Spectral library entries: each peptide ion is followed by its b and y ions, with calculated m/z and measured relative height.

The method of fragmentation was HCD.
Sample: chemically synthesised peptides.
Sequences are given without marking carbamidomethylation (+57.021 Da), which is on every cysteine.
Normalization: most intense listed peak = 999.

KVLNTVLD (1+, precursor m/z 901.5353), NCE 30
247.129[140] y2
341.255[300] b3
455.298[270] b4
556.345[280] b5
655.414[999] b6
768.498[809] b7

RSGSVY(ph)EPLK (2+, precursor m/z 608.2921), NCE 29
147.113[480] y1
244.140[140] b2
260.197[70] y2
301.162[20] b3
357.250[480] y3
365.650[50] b6++
388.194[20] b4
430.171[130] b7++
478.697[70] b8++
486.292[40] y4
487.262[110] b5
729.322[10] y5
730.292[120] b6
859.335[999] b7
915.422[40] y7
956.387[50] b8
972.444[100] y8
1059.476[70] y9
1069.471[889] b9

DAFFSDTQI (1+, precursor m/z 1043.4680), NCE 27
187.071[100] b2
260.160[140] y2
334.140[999] b3
361.208[160] y3
481.208[240] b4
563.267[70] y5
568.240[190] b5
710.336[80] y6
784.315[270] b7
912.373[110] b8

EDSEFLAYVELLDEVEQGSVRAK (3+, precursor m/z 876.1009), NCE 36
147.113[40] y1
218.150[30] y2
245.077[300] b2
332.109[220] b3
374.251[160] y3
461.151[150] b4
473.319[100] y4
551.796[40] y10++
560.352[80] y5
608.220[40] b5
617.373[420] y6
665.852[60] y12++
722.394[80] y13++
745.432[450] y7
786.915[80] y14++
836.449[140] y15++
874.474[689] y8
917.981[70] y16++
953.499[80] y17++
973.543[519] y9
1083.576[30] y19++
1102.585[559] y10
1217.612[999] y11
1330.696[719] y12
1443.780[380] y13
1572.823[400] y14
1671.891[110] y15
1834.954[50] y16
1905.992[40] y17

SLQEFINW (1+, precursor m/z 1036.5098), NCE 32
201.123[310] b2
319.140[380] y2
329.182[609] b3
458.225[999] b4
605.293[480] b5
718.377[90] b6

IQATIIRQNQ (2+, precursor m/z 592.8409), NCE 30
147.076[150] y1
242.150[559] b2
261.119[30] y2
313.187[160] b3
414.235[60] b4
536.299[30] y9++
545.279[170] y4
658.363[270] y5
771.447[170] y6
796.504[20] b7
872.495[370] y7
943.532[999] y8
1038.605[30] b9
1071.591[60] y9

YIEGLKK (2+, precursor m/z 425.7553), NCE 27
147.113[50] y1
275.208[60] y2
277.155[210] b2
344.224[40] y6++
388.292[10] y3
406.197[20] b3
445.313[200] y4
463.219[20] b4
574.356[999] y5
687.440[270] y6

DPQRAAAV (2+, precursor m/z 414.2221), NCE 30
118.086[999] y1
189.123[779] y2
320.164[639] b6++
355.683[509] b7++
356.709[779] y7++
487.299[539] y5
568.284[539] b5
615.357[749] y6
639.321[879] b6
710.358[969] b7

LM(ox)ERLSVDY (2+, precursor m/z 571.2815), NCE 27
182.081[749] y1
261.127[110] b2
297.108[969] y2
373.697[150] b6++
390.169[20] b3
396.177[30] y3
423.231[50] b7++
480.745[739] b8++
483.209[20] y4
514.740[20] y8++
546.270[80] b4
596.293[10] y5
659.354[110] b5
746.387[360] b6
752.394[60] y6
845.455[999] b7
881.436[440] y7
960.482[929] b8
1028.472[200] y8

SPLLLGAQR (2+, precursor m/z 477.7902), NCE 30
175.119[80] y1
185.092[250] b2
272.664[10] y5++
298.176[480] b3
303.178[20] y2
374.215[50] y3
411.260[230] b4
431.236[749] y4
434.274[140] y8++
524.344[50] b5
544.320[999] y5
657.404[729] y6
770.488[440] y7
867.541[10] y8

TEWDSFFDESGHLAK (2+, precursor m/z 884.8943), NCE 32
147.113[140] y1
218.150[180] y2
231.098[679] b2
331.234[70] y3
417.177[70] b3
468.293[150] y4
525.314[150] y5
532.204[70] b4
612.346[280] y6
741.389[380] y7
769.849[180] y13++
856.416[509] y8
1003.484[999] y9
1150.553[480] y10
1237.585[779] y11
1352.612[549] y12
1538.691[210] y13